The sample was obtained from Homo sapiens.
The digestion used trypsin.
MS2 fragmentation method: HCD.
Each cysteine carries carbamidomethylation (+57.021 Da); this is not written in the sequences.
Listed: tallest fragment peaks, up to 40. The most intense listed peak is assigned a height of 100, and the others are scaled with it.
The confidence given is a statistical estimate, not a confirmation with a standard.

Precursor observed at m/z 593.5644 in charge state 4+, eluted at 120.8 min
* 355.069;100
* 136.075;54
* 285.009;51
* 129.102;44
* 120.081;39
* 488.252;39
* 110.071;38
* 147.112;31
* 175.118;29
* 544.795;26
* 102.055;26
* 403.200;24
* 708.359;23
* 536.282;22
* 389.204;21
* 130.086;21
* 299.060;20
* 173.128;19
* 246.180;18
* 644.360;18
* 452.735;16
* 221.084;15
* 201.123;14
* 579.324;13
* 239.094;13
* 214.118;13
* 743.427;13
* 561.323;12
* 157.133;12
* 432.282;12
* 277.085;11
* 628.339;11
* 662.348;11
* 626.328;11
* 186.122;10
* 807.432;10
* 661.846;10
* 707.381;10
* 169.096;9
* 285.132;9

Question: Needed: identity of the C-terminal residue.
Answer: K = lysine.

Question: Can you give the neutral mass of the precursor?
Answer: 2370.228 Da; that is (m/z − 1.00728) times 4.

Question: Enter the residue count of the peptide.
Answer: Length: 21 residues.

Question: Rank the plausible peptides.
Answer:
1. VNDKNPHVALYALEVM(+15.99)ESVVK	99%

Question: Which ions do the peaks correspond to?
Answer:
- 102.055: immonium E
- 110.071: immonium H
- 129.102: y1-H2O
- 130.086: y1-NH3
- 136.075: immonium Y
- 147.112: y1
- 173.128: y3^2
- 186.122: a2
- 214.118: b2
- 246.180: y2
- 277.085: internal M(+15.99)E
- 403.200: b7^2
- 432.282: y4
- 452.735: b8^2
- 488.252: b9^2
- 536.282: b10-NH3^2
- 544.795: b10^2
- 561.323: y5
- 626.328: b11^2
- 644.360: y6-CH4SO
- 661.846: b12^2
- 662.348: b12^2 iso1
- 708.359: y6
- 743.427: y7-CH4SO
- 807.432: y7